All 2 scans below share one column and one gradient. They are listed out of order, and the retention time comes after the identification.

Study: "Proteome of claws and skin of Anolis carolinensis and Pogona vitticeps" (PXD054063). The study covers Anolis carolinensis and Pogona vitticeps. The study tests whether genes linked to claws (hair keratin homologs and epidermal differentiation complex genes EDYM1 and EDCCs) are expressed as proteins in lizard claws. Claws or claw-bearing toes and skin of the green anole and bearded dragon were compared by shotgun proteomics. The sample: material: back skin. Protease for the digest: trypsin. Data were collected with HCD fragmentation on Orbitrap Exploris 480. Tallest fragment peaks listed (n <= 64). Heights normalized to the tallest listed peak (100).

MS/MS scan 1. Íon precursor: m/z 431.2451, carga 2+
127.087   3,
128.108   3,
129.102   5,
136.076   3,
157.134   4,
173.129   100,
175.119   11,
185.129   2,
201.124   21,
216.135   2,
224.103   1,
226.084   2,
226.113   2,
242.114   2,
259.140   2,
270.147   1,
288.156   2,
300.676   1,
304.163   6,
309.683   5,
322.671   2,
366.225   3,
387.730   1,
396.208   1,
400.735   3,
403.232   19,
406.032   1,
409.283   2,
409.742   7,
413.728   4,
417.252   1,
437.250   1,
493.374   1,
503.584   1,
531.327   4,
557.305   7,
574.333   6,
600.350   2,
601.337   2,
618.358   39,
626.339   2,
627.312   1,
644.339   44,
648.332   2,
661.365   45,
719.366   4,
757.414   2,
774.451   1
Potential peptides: {"SLSK(+43.01)VER": "probable, 90%"}
Interpreted peaks:
127.087   3 "?",
128.108   3 "?",
129.102   5 "?",
136.076   3 "?",
157.134   4 "?",
173.129   100 "a2",
175.119   11 "y1",
185.129   2 "?",
201.124   21 "b2",
216.135   2 "?",
224.103   1 "?",
226.084   2 "?",
226.113   2 "?",
242.114   2 "?",
259.140   2 "int(SK(+43.01))",
270.147   1 "b3-H2O",
288.156   2 "b3",
300.676   1 "?",
304.163   6 "y2",
309.683   5 "?",
322.671   2 "y5-NH3++",
366.225   3 "?",
387.730   1 "y6++",
396.208   1 "?",
400.735   3 "?",
403.232   19 "y3",
406.032   1 "?",
409.283   2 "?",
409.742   7 "?",
413.728   4 "?",
417.252   1 "?",
437.250   1 "?",
493.374   1 "?",
503.584   1 "?",
531.327   4 "?",
557.305   7 "y4-NH3",
574.333   6 "y4",
600.350   2 "?",
601.337   2 "?",
618.358   39 "?",
626.339   2 "?",
627.312   1 "?",
644.339   44 "y5-NH3",
648.332   2 "?",
661.365   45 "y5",
719.366   4 "?",
757.414   2 "?",
774.451   1 "y6"
tR = 23.6 min

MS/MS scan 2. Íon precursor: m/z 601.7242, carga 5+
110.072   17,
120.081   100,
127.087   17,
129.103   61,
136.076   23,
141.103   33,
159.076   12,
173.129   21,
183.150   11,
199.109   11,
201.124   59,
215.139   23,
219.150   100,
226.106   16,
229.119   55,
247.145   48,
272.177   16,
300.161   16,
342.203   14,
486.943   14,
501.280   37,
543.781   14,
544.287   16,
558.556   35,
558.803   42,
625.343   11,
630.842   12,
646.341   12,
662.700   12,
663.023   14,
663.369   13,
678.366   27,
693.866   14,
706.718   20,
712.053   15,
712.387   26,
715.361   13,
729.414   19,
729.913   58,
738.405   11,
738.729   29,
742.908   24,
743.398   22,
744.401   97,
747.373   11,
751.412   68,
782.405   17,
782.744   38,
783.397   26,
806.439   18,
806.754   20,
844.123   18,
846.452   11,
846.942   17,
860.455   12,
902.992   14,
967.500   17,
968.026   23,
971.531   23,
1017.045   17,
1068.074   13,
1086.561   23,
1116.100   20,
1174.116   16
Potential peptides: {"FVVELADPTVELKWYKN(+0.98)GQEIRPSGK": "secure, 98%"}
Interpreted peaks:
110.072   17 "?",
120.081   100 "immonium F",
127.087   17 "?",
129.103   61 "y1-H2O",
136.076   23 "immonium Y",
141.103   33 "?",
159.076   12 "?",
173.129   21 "int(TV-CO)",
183.150   11 "?",
199.109   11 "int(PT)",
201.124   59 "int(TV)",
215.139   23 "?",
219.150   100 "a2",
226.106   16 "?",
229.119   55 "int(VE)",
247.145   48 "b2",
272.177   16 "?",
300.161   16 "?",
342.203   14 "int(VEL)",
486.943   14 "?",
501.280   37 "?",
543.781   14 "y10++",
544.287   16 "y10++ isotope",
558.556   35 "?",
558.803   42 "?",
625.343   11 "?",
630.842   12 "?",
646.341   12 "?",
662.700   12 "?",
663.023   14 "?",
663.369   13 "?",
678.366   27 "y17+++",
693.866   14 "?",
706.718   20 "?",
712.053   15 "y18+++",
712.387   26 "b13-H2O++",
715.361   13 "?",
729.414   19 "?",
729.913   58 "?",
738.405   11 "?",
738.729   29 "?",
742.908   24 "?",
743.398   22 "?",
744.401   97 "y19+++",
747.373   11 "?",
751.412   68 "?",
782.405   17 "y13++",
782.744   38 "y20+++",
783.397   26 "b20+++",
806.439   18 "?",
806.754   20 "?",
844.123   18 "y22+++",
846.452   11 "y14++",
846.942   17 "?",
860.455   12 "?",
902.992   14 "y15++",
967.500   17 "y16++",
968.026   23 "?",
971.531   23 "y9",
1017.045   17 "y17++",
1068.074   13 "?",
1086.561   23 "y10",
1116.100   20 "y19++",
1174.116   16 "?"
tR = 81.1 min